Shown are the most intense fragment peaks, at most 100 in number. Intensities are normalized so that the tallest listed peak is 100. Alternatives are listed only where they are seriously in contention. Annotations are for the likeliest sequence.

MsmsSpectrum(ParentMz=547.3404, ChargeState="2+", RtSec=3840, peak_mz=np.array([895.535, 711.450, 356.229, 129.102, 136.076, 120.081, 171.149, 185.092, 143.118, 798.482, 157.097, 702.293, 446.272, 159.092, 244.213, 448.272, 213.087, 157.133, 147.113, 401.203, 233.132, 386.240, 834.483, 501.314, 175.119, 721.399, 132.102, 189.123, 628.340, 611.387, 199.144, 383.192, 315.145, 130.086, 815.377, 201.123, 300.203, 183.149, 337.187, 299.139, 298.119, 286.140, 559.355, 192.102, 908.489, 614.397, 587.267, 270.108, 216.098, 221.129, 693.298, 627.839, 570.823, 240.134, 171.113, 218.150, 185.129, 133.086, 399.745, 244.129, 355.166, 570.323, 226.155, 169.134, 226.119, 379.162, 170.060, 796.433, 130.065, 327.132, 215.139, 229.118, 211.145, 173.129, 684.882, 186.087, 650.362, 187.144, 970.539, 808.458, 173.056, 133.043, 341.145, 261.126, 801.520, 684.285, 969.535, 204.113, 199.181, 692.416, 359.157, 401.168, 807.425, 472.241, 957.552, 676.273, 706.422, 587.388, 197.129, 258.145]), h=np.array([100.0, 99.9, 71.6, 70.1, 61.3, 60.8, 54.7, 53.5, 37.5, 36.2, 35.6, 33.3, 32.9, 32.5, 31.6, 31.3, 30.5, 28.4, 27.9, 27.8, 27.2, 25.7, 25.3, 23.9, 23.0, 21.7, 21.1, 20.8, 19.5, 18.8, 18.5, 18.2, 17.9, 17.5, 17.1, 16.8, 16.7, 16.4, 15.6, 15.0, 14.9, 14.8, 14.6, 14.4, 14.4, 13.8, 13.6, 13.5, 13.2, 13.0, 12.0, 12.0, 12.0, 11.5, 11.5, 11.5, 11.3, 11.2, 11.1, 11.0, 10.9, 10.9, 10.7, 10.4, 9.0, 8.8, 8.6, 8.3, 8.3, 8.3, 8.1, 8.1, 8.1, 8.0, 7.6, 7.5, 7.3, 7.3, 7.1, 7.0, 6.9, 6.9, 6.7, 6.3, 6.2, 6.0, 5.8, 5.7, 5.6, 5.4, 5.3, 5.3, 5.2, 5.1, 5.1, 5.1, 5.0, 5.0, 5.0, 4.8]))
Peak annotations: y8+ 895.535, y6+ 711.450, y6++ 356.229, a2+ 171.149, y7+ 798.482, y8++ 448.272, y4+ 501.314, y1+ 175.119, b2+ 199.144, y5+ 614.397, y7++ 399.745
What it could be:
#1 VVPSPLNVIR 99%
Molecular formula: C50H88N14O13 | Mass error: +0.7 ppm | Explained intensity: 26% | Cleavages seen: 6 of 9 | From protein: Orn/Arg/Lys decarboxylase, putative (EHI_098380, C4LXC0) | Location: 153-162 | Taxon: Entamoeba histolytica | Neutral mass: 1092.666 Da

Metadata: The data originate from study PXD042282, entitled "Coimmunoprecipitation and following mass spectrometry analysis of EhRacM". The sample originates from Entamoeba histolytica HM-1:IMSS. Sample conditions: strain: HM-1:IMSS; material: trophozoites; genotype: HA-EhRacM overexpression; treatment: DSP crosslinking; medium: BIS medium; extract: anti-HA co-immunoprecipitation eluate. Proteolytic enzyme: trypsin. MS instrument: Orbitrap Fusion Lumos.